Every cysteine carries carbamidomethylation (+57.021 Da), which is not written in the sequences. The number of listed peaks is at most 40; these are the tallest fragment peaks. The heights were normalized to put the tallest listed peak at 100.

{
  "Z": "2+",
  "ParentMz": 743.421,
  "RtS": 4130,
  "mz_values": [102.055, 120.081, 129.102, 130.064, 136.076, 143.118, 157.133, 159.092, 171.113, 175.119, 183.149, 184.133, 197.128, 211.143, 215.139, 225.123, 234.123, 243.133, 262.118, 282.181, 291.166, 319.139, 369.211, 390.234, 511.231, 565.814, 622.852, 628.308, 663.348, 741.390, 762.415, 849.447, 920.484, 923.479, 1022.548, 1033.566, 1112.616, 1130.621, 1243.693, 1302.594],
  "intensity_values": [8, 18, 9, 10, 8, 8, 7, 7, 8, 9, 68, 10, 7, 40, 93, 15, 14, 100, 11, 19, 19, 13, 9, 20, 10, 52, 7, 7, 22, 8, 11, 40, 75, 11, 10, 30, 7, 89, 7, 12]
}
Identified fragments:
291.166,y3 +GSK
390.234,y4 +V
663.348,y6 +CI
762.415,y7 +V
849.447,y8 +S
920.484,y9 +A
1033.566,y10 +L
1130.621,y11 +P
565.814,y11(2+)
1243.693,y12 +L
243.133,b2 +EI
129.102,y1-H2O
1112.616,y11-H2O
225.123,b2-H2O
102.055,a1
215.139,a2
183.149,internal LP-CO
211.143,internal LP
282.181,internal PLA
369.211,internal PLAS
628.308,internal PLASVC
ID: EILPLASVCIVGSK (0.99)
PTMs: only the fixed ones; Formula: C66H116N16O20S; Intensity explained: 80%; Cleavages seen: 9 of 13; Measured neutral mass: 1484.827 Da

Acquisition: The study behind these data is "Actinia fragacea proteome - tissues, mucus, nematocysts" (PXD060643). The analysed material came from Actinia fragacea. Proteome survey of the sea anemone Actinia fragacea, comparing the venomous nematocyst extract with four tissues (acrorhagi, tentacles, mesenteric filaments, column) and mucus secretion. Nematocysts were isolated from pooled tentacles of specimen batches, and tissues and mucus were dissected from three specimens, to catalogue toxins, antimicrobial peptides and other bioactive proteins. Experimental condition: material: nematocysts; extract: SDT buffer protein extract, trypsin digest. For digestion, trypsin was used. Mass spectrometer: Q Exactive HF.